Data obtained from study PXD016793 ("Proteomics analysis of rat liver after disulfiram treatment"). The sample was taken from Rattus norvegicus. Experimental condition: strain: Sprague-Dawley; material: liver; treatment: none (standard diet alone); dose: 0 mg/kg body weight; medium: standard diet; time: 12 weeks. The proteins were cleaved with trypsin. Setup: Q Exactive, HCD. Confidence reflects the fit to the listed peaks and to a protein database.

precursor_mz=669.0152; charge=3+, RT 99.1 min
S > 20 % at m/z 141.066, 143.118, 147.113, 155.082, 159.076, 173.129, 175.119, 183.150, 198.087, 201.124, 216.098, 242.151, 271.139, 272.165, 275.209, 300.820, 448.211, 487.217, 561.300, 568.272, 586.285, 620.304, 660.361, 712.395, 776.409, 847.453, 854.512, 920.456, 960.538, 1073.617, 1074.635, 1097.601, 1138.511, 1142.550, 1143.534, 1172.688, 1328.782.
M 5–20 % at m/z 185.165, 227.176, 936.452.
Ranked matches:
1. ASGMSDGAGVVIIASEDAVKK, probability 0.99
Modifications: none | Calculated monoisotopic mass: 2004.0198 Da | Mass error: +2.0 ppm | Intensity explained: 47% | Bonds covered: 10 of 20 | Taxon: Rattus norvegicus | Precursor neutral mass: 2004.024 Da
Peaks accounted for:
  141.066 b2-H2O
  147.113 y1
  159.076 b2
  198.087 b3-H2O
  216.098 b3
  227.176 int II
  275.209 y2
  776.409 y7
  847.453 y8
  960.538 y9
  1073.617 y10
  1172.688 y11
  1328.782 y13